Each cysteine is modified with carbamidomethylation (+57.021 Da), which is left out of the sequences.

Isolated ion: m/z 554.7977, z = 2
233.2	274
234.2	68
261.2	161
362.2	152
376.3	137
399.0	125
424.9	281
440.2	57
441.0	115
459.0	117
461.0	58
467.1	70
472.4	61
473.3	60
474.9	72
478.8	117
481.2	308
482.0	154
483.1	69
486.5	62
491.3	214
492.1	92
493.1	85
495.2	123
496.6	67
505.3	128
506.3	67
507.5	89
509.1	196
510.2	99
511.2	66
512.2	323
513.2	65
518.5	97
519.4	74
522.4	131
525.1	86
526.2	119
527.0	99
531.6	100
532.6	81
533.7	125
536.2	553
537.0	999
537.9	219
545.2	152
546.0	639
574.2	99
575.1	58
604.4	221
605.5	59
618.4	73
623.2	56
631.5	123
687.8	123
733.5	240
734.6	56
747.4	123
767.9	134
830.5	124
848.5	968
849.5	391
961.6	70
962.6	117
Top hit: FLDELEKSK
Confidence in the match: confident, 99%
Modifications: none | Monoisotopic mass: 1107.5812 Da | Share of listed intensity explained: 46% | Bond coverage: 8 of 8 | Taxon: Staphylococcus aureus | Measured neutral mass: 1107.581 Da | Order taken from the database: none
Labelled peaks:
233.2	274 a_2+
234.2	68 y_2+
261.2	161 b_2+
362.2	152 y_3+
376.3	137 b_3+
399.0	125 ?
424.9	281 y_7++
440.2	57 ?
441.0	115 ?
459.0	117 ?
461.0	58 ?
467.1	70 ?
472.4	61 ?
473.3	60 ?
474.9	72 ?
478.8	117 ?
481.2	308 y_8++
482.0	154 ?
483.1	69 ?
486.5	62 ?
491.3	214 y_4+
492.1	92 y_4+ M+1
493.1	85 ?
495.2	123 ?
496.6	67 ?
505.3	128 b_4+
506.3	67 ?
507.5	89 ?
509.1	196 ?
510.2	99 ?
511.2	66 ?
512.2	323 ?
513.2	65 ?
518.5	97 ?
519.4	74 ?
522.4	131 ?
525.1	86 ?
526.2	119 ?
527.0	99 ?
531.6	100 ?
532.6	81 ?
533.7	125 ?
536.2	553 ?
537.0	999 ?
537.9	219 ?
545.2	152 ?
546.0	639 precursor-H2O++
574.2	99 ?
575.1	58 ?
604.4	221 y_5+
605.5	59 y_5+ M+1
618.4	73 b_5+
623.2	56 ?
631.5	123 ?
687.8	123 ?
733.5	240 y_6+
734.6	56 y_6+ M+1
747.4	123 b_6+
767.9	134 ?
830.5	124 y_7-H2O+
848.5	968 y_7+
849.5	391 y_7+ M+1
961.6	70 y_8+
962.6	117 b_8+

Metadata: The biological material was derived from Staphylococcus aureus. Protease used: trypsin. MS/MS on LTQ Orbitrap Elite, fragmentation by CID. Fragment tolerance: 0.5 m/z.